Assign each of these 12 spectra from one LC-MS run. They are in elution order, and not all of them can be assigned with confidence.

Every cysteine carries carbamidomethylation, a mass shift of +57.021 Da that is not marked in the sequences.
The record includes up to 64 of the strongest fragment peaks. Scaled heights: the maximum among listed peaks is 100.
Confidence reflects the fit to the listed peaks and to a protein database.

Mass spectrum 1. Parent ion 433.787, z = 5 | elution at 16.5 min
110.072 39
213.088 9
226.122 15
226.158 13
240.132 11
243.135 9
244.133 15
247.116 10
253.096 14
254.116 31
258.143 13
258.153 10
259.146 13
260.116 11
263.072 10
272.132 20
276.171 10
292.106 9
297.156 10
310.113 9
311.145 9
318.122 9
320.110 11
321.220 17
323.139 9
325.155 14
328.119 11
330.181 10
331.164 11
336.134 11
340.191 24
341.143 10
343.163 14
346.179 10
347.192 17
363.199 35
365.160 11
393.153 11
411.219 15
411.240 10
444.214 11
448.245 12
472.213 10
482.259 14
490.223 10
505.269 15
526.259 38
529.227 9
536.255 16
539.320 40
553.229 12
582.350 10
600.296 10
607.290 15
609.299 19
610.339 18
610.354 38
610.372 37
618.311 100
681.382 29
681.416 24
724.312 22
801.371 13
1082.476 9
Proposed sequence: LM[Oxidation]DHGQSHPDDKDM[Oxidation]YSTR (60%)
Peaks accounted for:
276.17	y2+ +TR
363.20	y3+ +S
526.26	y4+ +Y
258.15	y2-H2O+
609.30	y5-CH4SO+
1082.48	y9-CH4SO+
341.14	b6-NH3++
110.07	immonium H

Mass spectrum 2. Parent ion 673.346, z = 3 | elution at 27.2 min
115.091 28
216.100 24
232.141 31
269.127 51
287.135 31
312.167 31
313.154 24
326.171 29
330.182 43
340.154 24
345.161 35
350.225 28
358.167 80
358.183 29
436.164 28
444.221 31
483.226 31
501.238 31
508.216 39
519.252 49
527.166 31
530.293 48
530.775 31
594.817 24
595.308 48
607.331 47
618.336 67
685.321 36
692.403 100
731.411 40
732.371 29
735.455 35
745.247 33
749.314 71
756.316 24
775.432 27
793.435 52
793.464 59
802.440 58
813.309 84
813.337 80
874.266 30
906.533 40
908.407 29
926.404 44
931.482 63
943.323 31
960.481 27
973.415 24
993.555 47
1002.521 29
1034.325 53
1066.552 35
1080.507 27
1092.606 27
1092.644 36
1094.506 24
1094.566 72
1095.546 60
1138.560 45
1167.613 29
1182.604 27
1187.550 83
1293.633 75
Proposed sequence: AASGAPLRPATVLGTM[Oxidation]EM[Oxidation]GR (90%)
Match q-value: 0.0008; Source protein: Aflatoxin B1 aldehyde reductase member 2 (Akr7a2, Q8CG76)
Peaks accounted for:
232.14	y2+ +GR
508.22	y4+ +EM[Oxidation]
756.32	y6+ +TM[Oxidation]
813.31	y7+ +G
926.40	y8+ +L
287.14	b4+
358.17	b5+ +A
993.56	b11+
1092.61	b12+ +V
444.22	y4-CH4SO+
908.41	y8-H2O+
269.13	b4-H2O+

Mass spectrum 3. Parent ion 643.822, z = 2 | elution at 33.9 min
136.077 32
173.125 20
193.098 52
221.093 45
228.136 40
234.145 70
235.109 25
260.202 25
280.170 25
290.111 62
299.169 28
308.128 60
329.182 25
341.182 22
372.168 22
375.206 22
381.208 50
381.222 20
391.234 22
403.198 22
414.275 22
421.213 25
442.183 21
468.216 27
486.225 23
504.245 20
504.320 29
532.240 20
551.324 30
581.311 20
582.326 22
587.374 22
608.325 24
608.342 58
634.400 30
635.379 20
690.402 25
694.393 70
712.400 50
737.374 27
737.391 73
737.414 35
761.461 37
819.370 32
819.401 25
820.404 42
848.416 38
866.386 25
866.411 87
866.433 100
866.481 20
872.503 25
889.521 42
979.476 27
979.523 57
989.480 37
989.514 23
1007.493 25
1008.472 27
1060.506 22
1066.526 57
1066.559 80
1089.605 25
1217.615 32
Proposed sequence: GYSIEEGGLFSK (99%)
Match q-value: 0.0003
Peaks accounted for:
234.15	y2+ +SK
381.21	y3+ +F
551.32	y5+ +GL
608.34	y6+ +G
737.39	y7+ +E
866.43	y8+ +E
979.52	y9+ +I
1066.53	y10+ +S
221.09	b2+ +GY
308.13	b3+ +S
421.21	b4+ +I
848.42	y8-H2O+
290.11	b3-H2O+
403.20	b4-H2O+
532.24	b5-H2O+
193.10	a2+
228.14	int(GGL)
375.21	int(GGLF)
136.08	immonium Y

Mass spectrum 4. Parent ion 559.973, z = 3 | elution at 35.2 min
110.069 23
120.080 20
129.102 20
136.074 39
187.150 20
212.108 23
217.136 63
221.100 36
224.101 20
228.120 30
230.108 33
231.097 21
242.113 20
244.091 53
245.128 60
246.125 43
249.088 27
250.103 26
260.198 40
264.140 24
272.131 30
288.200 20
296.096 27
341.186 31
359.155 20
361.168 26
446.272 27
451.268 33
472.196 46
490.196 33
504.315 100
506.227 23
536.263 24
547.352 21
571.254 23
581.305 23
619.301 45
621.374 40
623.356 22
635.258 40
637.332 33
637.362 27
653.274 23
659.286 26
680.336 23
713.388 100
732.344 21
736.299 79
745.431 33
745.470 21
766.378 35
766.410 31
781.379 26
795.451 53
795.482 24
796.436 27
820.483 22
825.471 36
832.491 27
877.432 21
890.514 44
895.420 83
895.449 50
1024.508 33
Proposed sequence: TQEFILNSPTVTSIK (90%)
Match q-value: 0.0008
Peaks accounted for:
260.20	y2+ +IK
547.35	y5+ +VTS
745.43	y7+ +PT
832.49	y8+ +S
359.16	b3+ +TQE
506.23	b4+ +F
619.30	b5+ +I
129.10	y1-H2O+
120.08	immonium F

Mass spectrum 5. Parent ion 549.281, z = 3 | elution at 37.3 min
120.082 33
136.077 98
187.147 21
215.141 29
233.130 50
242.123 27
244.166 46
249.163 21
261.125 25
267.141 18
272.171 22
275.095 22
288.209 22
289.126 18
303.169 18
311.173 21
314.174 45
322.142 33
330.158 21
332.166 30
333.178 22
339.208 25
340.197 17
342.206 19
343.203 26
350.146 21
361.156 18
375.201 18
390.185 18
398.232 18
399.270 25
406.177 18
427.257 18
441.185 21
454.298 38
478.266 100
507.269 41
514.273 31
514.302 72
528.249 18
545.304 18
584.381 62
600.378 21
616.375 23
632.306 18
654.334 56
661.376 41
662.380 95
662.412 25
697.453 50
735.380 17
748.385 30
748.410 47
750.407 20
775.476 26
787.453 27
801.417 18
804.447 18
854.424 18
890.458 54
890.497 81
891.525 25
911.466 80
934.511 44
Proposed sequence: TLATGYQYSFPELR (90%)
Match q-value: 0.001; Source protein: Epimerase family protein SDR39U1 (Sdr39u1, Q5M8N4)
Peaks accounted for:
288.21	y2+ +LR
514.30	y4+ +PE
661.38	y5+ +F
748.41	y6+ +S
911.47	y7+ +Y
215.14	b2+ +TL
735.38	b7+
187.15	a2+
322.14	int(TGY)
332.17	int(SFP)
343.20	int(LATG)
120.08	immonium F
136.08	immonium Y

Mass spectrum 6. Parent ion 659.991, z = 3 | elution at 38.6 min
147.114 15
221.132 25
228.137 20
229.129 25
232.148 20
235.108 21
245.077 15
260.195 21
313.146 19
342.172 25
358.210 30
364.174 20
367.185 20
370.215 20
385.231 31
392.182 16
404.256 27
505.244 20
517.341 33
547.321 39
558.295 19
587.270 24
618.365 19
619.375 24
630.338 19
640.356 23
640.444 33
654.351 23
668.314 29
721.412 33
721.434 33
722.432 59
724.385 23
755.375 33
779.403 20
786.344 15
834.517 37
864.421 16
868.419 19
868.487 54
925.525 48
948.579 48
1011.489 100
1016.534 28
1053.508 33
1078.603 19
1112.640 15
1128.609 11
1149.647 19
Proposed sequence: none found

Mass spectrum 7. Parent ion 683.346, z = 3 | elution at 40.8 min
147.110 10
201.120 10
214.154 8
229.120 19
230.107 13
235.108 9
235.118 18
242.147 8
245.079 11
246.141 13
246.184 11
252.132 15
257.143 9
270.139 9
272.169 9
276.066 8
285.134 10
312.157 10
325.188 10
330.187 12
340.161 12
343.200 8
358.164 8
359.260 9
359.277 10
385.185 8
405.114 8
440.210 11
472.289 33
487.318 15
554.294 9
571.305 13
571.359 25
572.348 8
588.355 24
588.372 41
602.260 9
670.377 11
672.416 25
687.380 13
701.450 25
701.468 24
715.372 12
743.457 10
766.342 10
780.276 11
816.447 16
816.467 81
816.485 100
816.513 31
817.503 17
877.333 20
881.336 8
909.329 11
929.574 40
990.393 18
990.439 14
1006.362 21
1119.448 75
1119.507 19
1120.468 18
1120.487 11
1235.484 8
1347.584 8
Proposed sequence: IPHFGYCDEIDLTQLVK (90%)
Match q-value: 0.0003; Source protein: Lipoamide acyltransferase component of branched-chain alpha-keto acid dehydrogenase complex, mitochondrial (Dbt, P53395)
Peaks accounted for:
246.18	y2+ +VK
359.26	y3+ +L
487.32	y4+ +Q
588.37	y5+ +T
701.45	y6+ +L
816.49	y7+ +D
929.57	y8+ +I
1119.45	b9+
1347.58	b11+ +ID
330.19	b3-H2O+
325.19	int(LTQ-H2O)
343.20	int(LTQ)
358.16	int(DEI)

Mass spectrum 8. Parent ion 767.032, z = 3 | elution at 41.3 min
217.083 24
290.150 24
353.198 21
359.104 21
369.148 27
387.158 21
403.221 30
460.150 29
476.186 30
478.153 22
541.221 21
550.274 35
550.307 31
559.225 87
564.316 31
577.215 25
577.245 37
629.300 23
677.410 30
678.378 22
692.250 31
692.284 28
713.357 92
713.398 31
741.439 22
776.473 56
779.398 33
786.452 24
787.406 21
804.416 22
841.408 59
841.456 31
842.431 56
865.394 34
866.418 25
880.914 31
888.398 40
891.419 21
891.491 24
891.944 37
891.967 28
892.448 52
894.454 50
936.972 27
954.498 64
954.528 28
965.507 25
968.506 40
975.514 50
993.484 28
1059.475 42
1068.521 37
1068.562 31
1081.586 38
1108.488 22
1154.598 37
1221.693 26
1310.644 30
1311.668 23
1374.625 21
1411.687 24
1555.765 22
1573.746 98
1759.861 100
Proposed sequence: DTCTVDPVTNQNLQYFLDR (99%)
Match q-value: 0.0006; Source protein: [Pyruvate dehydrogenase (acetyl-transferring)] kinase isozyme 4, mitochondrial (Pdk4, O70571)
Peaks accounted for:
290.15	y2+ +DR
403.22	y3+ +L
550.31	y4+ +F
713.36	y5+ +Y
841.41	y6+ +Q
954.50	y7+ +L
1068.56	y8+ +N
1310.64	y10+ +NQ
1411.69	y11+ +T
804.42	y13++ +PV
217.08	b2+ +DT
478.15	b4+ +CT
577.22	b5+ +V
692.25	b6+ +D
359.10	b3-H2O+
460.15	b4-H2O+
559.23	b5-H2O+

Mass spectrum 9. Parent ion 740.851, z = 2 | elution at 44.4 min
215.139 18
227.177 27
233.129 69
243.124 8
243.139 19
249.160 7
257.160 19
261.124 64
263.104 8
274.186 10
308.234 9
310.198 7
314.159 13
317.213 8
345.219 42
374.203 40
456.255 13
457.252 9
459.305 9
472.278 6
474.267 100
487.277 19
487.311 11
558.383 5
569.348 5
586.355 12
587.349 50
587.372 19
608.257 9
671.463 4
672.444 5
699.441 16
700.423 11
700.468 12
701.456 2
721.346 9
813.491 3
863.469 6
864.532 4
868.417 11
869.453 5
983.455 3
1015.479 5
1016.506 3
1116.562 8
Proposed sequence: LM[Oxidation]CEINVMEAVR (40%); alternatively FDTTFFLCCLR as its M+1 isotope (25%)
The evidence is split between these peptides.
Peaks accounted for for the first candidate:
274.19	y2+ +VR
345.22	y3+ +A
474.27	y4+ +E
261.12	b2+ +LM[Oxidation]
257.16	y2-NH3+
456.26	y4-H2O+
457.25	y8-H2O++
233.13	a2+

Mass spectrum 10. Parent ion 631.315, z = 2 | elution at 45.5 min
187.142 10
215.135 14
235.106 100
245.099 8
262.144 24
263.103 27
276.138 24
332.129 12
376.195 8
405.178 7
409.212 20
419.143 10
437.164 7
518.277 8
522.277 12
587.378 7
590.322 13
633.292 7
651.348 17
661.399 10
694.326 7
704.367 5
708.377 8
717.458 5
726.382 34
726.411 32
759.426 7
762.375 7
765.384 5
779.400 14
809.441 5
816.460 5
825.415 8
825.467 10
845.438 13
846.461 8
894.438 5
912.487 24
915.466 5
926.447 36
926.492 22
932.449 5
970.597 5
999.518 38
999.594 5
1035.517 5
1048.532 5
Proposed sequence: DFSSVFQYLR (90%)
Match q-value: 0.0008; Source protein: 3-hydroxyisobutyrate dehydrogenase, mitochondrial (Hibadh, Q99L13)
Peaks accounted for:
726.38	y5+
825.47	y6+ +V
912.49	y7+ +S
999.52	y8+ +S
263.10	b2+ +DF
437.16	b4+ +SS
332.13	b3-H2O+
235.11	a2+

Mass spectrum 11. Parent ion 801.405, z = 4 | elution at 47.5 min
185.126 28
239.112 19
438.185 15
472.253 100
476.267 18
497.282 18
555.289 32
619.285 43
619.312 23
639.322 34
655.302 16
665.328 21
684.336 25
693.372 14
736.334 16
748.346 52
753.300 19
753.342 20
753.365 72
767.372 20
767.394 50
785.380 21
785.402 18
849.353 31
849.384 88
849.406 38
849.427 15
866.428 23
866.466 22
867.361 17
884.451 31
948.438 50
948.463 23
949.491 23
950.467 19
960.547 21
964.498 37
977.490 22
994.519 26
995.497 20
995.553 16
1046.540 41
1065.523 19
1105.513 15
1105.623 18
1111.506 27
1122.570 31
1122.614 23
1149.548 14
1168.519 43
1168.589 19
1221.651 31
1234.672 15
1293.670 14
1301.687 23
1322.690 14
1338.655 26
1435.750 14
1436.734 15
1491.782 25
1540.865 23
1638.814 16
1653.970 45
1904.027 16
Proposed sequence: LAASEAATAISHQAIQILGGMGYVTEM[Oxidation]PAER (90%)
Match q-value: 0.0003; Source protein: Short-chain specific acyl-CoA dehydrogenase, mitochondrial (Acads, Q07417)
Peaks accounted for:
472.25	y4+
619.29	y5+ +M[Oxidation]
849.38	y7+ +TE
948.44	y8+ +V
1111.51	y9+ +Y
1168.52	y10+ +G
185.13	b2+ +LA
1322.69	b14+
1435.75	b15+ +I
1904.03	b20+
1046.54	b22++ +MG
555.29	y5-CH4SO+
785.38	y7-CH4SO+
1168.59	b24-H2O++
785.40	precursor-CH4SO++++

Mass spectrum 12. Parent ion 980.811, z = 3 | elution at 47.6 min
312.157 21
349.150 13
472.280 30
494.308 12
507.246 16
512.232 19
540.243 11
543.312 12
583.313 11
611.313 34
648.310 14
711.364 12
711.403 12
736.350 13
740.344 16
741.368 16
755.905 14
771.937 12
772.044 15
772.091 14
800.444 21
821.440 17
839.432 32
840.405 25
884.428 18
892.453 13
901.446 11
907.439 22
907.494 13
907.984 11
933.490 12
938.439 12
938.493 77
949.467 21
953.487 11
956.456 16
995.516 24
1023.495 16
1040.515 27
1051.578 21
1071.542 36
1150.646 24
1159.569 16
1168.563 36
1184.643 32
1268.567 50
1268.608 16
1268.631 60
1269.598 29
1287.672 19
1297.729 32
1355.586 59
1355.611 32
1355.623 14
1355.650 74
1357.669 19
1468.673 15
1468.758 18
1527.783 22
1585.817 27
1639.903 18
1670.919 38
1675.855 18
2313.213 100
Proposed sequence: VEPDVAEVVGYQWLSPSEATECFLSK (90%)
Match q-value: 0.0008; Source protein: Acyl-coenzyme A diphosphatase NUDT19 (Nudt19, P11930)
Peaks accounted for:
494.31	y4+
884.43	y7+ +TEC
1268.57	y11+
1355.61	y12+ +S
1468.67	y13+ +L
611.31	b6+
740.34	b7+ +E
839.43	b8+ +V
938.49	b9+ +V
995.52	b10+ +G
1585.82	b14+
938.44	y8-NH3+
1268.61	b12-H2O+
1269.60	b12-NH3+
583.31	a6+
312.16	int(PDV)

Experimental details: Derived from Mus musculus. The study asks whether trimethylamine N-oxide (TMAO), elevated when brown adipose tissue fails in heart failure, impairs cardiac mitochondria. Cardiac mitochondrial fractions from wild-type mice infused with TMAO or PBS were separated by SDS-PAGE; each lane was cut into 7 gel sections and each section digested and injected in duplicate. Recorded for this sample: run type: fraction series; material: cardiac mitochondria; extract: SDS-PAGE in-gel tryptic digest. The protease here was trypsin. For these measurements the instrument was TripleTOF 5600.